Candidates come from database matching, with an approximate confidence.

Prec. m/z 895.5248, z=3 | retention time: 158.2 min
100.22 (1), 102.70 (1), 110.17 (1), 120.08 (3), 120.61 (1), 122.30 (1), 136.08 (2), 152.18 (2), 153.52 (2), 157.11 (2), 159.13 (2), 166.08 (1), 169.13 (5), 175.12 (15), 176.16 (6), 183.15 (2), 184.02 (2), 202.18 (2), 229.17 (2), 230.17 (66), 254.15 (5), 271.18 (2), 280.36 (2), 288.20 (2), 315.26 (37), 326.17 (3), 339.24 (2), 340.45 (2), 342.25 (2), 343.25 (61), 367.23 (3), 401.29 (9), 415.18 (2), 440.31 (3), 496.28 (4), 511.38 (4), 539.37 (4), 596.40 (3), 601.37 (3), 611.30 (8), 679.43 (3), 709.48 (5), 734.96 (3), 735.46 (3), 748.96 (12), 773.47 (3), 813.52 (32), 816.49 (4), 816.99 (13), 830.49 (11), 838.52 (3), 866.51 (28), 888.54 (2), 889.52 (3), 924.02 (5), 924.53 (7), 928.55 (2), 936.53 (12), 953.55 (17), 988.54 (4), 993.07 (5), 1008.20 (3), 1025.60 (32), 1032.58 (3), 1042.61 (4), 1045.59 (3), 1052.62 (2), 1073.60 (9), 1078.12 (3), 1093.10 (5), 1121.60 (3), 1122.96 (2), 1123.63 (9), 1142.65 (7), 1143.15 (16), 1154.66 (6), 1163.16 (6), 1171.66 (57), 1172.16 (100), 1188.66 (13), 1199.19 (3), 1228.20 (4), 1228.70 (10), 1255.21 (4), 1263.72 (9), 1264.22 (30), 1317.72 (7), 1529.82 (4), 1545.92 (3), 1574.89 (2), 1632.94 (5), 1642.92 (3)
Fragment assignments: {"y(1)": 175.12, "y(2)": 288.20, "y(3)": 401.29, "y(5)": 601.37, "y(7)": 813.52, "y(8)": 928.55, "y(9)": 1025.60, "y(10)": 1188.66, "y(11)": 1545.92, "y(11)++": 773.47, "y(12)": 1632.94, "y(12)++": 816.99, "y(13)++": 866.51, "y(14)++": 924.02, "y(15)++": 988.54, "y(17)++": 1073.60, "y(19)++": 1171.66, "b(1)": 343.25, "b(2)": 440.31, "b(3)": 539.37, "b(4)": 596.40, "b(5)": 709.48, "b(6)": 838.52, "b(7)": 953.55, "b(8)": 1052.62, "b(10)++": 748.96, "b(11)++": 830.49, "b(13)++": 936.53, "b(14)++": 993.07, "b(15)++": 1042.61, "b(16)++": 1078.12, "b(17)++": 1142.65, "b(18)++": 1199.19, "y(1)-H2O": 157.11, "y(2)-NH3": 271.18, "y(19)-NH3++": 1163.16, "a(1)": 315.26, "a(3)": 511.38, "precursor-H2O+++": 889.52, "PVG internal": 254.15, "PDL internal": 326.17, "PVGL internal": 367.23, "GLED internal": 415.18, "PVGLE internal": 496.28, "PVGLED internal": 611.30, "imm(Y)": 136.08, "whole tag": 230.17, "y(14)++ isotope": 924.53, "b(17)++ isotope": 1143.15, "y(19)++ isotope": 1172.16}
Ranked matches:
1. [TMT6plex]-LPVGLEDVSK[TMT6plex]YPDLVAELLR, probability 0.99
Chemical formula: C118[13C]8H208N26[15N]2O35 | Monoisotopic mass: 2683.5566 Da | Matched intensity: 80% | Backbone bonds with an ion: 19 of 19 | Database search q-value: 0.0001 | Residues whose order the peaks leave open: none

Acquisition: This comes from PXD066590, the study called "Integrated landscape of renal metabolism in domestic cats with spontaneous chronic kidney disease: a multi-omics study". Derived from Felis catus. Sample conditions: material: kidney medulla. Protease for the digest: trypsin. Mass spectrometer: Orbitrap Fusion Lumos.